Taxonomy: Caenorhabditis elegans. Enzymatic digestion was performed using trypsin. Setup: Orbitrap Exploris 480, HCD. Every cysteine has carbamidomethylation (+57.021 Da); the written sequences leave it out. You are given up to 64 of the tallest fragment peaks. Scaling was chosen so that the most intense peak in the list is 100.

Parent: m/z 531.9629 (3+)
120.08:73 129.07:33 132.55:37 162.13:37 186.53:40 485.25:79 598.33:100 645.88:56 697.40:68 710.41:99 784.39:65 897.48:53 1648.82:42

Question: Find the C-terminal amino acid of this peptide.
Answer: Arginine, written R.

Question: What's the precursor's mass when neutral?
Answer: 1592.867 Da, obtained as 3 × (m/z − 1.00728).

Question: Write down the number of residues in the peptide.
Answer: Its length is 13 residues.

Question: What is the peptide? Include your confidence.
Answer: SSENRPILVLYFR (secure)

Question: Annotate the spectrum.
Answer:
- 485.25: y3
- 598.33: y4
- 697.40: y5
- 645.88: y10^2
- 710.41: y11^2
- 784.39: b7
- 897.48: b8
- 120.08: immonium F

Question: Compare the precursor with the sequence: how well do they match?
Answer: From the calculated m/z, 531.9631, an error of -0.4 ppm follows.

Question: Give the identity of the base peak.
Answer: The m/z 598.33 peak is y4, meaning the last 4 residues (LYFR), charge 1+.

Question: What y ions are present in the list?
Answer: y3, y4, y5, y10 and y11.